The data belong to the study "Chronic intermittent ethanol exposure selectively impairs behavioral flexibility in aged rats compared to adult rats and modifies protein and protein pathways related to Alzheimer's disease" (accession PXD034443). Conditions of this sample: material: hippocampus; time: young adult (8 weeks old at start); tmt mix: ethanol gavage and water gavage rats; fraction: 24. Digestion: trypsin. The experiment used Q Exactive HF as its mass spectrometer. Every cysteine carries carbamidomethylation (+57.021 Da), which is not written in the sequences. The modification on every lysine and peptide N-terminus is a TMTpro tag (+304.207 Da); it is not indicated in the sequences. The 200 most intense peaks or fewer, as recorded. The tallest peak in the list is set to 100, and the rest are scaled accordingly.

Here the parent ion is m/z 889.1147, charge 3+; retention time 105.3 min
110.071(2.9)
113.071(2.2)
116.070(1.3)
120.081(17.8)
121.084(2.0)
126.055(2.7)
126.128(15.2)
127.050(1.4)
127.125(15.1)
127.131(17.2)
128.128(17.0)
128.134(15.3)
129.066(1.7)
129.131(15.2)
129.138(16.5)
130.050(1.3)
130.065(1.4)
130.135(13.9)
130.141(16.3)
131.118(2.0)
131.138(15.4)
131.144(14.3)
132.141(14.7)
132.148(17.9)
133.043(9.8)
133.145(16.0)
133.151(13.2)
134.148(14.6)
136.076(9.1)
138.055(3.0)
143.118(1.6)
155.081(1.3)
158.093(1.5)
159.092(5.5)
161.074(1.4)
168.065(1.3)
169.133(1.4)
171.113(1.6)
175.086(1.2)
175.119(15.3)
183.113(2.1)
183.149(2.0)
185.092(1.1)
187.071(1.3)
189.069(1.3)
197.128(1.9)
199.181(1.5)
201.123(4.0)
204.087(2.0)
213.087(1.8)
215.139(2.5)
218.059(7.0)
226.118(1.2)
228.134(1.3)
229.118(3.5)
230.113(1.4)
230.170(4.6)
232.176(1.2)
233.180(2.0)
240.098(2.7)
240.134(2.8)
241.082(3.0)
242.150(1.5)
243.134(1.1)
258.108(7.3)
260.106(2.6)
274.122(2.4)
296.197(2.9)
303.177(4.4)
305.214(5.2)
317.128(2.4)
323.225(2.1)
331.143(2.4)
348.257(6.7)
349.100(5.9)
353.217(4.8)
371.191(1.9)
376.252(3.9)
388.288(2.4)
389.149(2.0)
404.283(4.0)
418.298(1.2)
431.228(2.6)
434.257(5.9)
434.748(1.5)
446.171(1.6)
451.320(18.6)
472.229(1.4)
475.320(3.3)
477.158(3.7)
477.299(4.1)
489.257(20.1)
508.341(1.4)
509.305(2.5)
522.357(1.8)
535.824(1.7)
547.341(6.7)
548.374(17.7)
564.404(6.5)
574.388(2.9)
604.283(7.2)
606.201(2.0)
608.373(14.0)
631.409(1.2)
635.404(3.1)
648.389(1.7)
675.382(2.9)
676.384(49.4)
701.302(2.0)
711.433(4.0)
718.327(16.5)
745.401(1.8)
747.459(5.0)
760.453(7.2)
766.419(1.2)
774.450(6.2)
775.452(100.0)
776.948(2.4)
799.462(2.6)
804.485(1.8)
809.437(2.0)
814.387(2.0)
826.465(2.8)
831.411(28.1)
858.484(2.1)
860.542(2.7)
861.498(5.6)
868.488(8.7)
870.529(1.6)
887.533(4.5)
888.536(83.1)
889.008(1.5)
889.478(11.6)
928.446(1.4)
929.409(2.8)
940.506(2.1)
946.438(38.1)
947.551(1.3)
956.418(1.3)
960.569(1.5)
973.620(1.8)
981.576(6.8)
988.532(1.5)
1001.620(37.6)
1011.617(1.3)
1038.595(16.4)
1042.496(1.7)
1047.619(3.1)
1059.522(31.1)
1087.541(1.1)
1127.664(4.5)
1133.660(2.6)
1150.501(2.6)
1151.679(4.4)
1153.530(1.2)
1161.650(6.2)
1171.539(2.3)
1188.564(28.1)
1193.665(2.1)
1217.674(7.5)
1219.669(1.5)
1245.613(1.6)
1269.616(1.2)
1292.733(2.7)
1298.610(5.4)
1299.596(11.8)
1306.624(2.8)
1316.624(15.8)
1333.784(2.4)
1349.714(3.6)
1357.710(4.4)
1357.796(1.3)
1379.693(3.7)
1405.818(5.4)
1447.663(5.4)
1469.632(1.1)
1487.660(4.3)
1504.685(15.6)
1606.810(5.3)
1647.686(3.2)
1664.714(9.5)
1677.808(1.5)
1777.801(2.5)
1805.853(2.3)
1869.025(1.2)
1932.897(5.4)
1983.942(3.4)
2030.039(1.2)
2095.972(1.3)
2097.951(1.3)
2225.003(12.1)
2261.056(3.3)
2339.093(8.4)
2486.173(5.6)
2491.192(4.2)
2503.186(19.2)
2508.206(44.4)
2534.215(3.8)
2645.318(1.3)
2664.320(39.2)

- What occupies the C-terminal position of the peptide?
  Arginine (R).

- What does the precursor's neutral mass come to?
  2664.322 Da, obtained as 3 × (m/z − 1.00728).

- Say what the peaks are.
  y1 +R	175.12
y2 +Q	303.18
y3 +W	489.26
y4 +D	604.28
y5 +N	718.33
y6 +L	831.41
y7 +D	946.44
y8 +I	1059.52
y9 +E	1188.56
y10 +Q	1316.62
y11 +M	1447.66
y12 +G	1504.69
y13 +C	1664.71
y14 +L	1777.80
b1 +E	434.26
b2 +L	547.34
b3 +E	676.38
b4 +V	775.45
b6 +LL	1001.62
b7 +C	1161.65
b9 +GM	1349.71
b11 +QE	1606.81
y1-17	158.09
y3-17	472.23
y5-17	701.30
y6-17	814.39
y7-17	929.41
y8-17	1042.50
y9-17	1171.54
y10-18	1298.61
y10-17	1299.60
y12-17	1487.66
y13-17	1647.69
b5-18	870.53
a3	648.39
a4	747.46
a6	973.62
a7	1133.66
int GM-28	161.07
int GM	189.07
int EV-28	201.12
int LE-28	215.14
int CG	218.06
int LN	228.13
int EV	229.12
int QE-28	230.11
int QE-18	240.10
int LE	243.13
int QE	258.11
int MQ	260.11
int LC	274.12
int GMQ	317.13
int LCG	331.14
int CGM	349.10
int QEI	371.19
int MQE	389.15
int GMQE	446.17
int CGMQ	477.16
imm(C(cam))	133.04
imm(W)	159.09
intact tag	305.21
reporter ion	126.13
reporter ion	127.13
reporter ion	127.13
reporter ion	128.13
reporter ion	128.13
reporter ion	129.13
reporter ion	129.14
reporter ion	130.14
reporter ion	130.14
reporter ion	131.14
reporter ion	131.14
reporter ion	132.14
reporter ion	132.15
reporter ion	133.15
reporter ion	133.15
reporter ion	134.15

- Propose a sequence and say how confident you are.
  1. ELEVLLCGMQEIDLNDWQR | 0.99

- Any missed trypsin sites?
  There are none.

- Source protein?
  E3 ubiquitin-protein ligase (Itch, A0A0G2K9T1), residues 738 to 756.

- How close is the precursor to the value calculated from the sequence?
  The calculated m/z is 889.1143, so the error is +0.4 ppm.

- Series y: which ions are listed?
  y1, y2, y3, y4, y5, y6, y7, y8, y9, y10, y11, y12, y13 and y14.